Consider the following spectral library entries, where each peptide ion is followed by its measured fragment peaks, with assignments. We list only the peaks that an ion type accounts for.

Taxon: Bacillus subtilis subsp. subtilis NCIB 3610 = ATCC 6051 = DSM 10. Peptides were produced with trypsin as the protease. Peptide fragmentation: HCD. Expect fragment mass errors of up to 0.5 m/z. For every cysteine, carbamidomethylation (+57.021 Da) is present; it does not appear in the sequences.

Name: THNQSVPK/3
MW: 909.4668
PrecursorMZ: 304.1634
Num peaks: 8
221.10 5 b2-18
226.16 27 y2-18
239.11 48 b2
244.27 100 y2
335.13 8 b3-18
343.25 6 y3
353.17 17 b3
405.18 4 y7^2
Certainty: 99%